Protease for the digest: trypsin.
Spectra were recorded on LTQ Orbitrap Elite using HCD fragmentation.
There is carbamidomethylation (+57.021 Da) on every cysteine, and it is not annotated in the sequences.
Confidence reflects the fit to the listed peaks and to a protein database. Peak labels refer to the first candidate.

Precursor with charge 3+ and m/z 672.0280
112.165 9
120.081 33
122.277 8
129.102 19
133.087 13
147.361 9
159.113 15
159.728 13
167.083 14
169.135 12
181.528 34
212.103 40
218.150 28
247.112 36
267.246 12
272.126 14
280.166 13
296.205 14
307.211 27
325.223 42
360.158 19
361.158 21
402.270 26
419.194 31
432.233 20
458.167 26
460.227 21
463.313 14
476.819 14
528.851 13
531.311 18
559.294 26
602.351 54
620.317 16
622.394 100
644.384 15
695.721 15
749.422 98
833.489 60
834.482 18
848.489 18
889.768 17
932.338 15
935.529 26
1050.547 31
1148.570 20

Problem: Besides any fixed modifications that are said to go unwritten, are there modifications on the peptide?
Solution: No, there is none to report.

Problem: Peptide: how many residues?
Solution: Number of residues: 19.

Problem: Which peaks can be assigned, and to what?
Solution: 218.150 -> y2 +AK | 402.270 -> y4 +AI | 531.311 -> y5 +E | 602.351 -> y6 +A | 749.422 -> y7 +F | 848.489 -> y8 +V | 935.529 -> y9 +S | 1050.547 -> y10 +D | 325.223 -> b3 +KPV | 622.394 -> b6 +PSL | 833.489 -> b8 +PN | 129.102 -> y1-H2O | 307.211 -> b3-H2O | 1148.570 -> b11-H2O | 212.103 -> internal PN | 272.126 -> internal AEA | 419.194 -> internal FAEA | 120.081 -> immonium F

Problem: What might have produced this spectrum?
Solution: {"KPVPSLPNMDSVFAEAIAK": "99%"}

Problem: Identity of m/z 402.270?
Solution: The identity of the m/z 402.270 peak is y4: the last 4 residues (AIAK), charge 1+.

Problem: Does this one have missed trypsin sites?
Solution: Missed sites: 0.

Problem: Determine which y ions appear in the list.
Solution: y2, y4, y5, y6, y7, y8, y9 and y10.